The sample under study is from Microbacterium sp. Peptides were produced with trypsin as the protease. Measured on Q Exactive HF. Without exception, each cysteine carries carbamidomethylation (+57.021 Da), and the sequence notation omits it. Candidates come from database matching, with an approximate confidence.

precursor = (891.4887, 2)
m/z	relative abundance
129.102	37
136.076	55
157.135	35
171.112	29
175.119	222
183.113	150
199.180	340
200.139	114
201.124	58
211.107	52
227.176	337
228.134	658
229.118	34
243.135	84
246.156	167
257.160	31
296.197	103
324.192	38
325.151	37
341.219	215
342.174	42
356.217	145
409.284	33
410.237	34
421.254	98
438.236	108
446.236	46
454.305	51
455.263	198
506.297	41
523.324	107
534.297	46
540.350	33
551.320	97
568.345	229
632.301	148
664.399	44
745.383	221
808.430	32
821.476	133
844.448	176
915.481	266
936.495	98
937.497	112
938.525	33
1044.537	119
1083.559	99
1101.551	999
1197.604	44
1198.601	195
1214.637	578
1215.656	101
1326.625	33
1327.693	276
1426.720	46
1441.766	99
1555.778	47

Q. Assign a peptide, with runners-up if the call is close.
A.
#1 LNLNLLGEAVLGEAEAR (prob. 0.99)

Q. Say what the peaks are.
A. 175.119 [y1 +R]; 246.156 [y2 +A]; 446.236 [y4 +AE]; 632.301 [y6 +GE]; 745.383 [y7 +L]; 844.448 [y8 +V]; 915.481 [y9 +A]; 1044.537 [y10 +E]; 1101.551 [y11 +G]; 1214.637 [y12 +L]; 1441.766 [y14 +NL]; 228.134 [b2 +LN]; 341.219 [b3 +L]; 455.263 [b4 +N]; 568.345 [b5 +L]; 938.525 [b9]; 1197.604 [y12-NH3]; 211.107 [b2-NH3]; 324.192 [b3-NH3]; 438.236 [b4-NH3]; 551.320 [b5-NH3]; 664.399 [b6-NH3]; 200.139 [a2]; 540.350 [a5]; 171.112 [internal-LG]; 199.180 [internal-LL-CO]; 227.176 [internal-LL]; 342.174 [internal-NLN]; 454.305 [internal-LNLL]

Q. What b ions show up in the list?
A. b2, b3, b4, b5 and b9.

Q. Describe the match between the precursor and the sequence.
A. Error -3.1 ppm vs. calculated m/z 891.4914.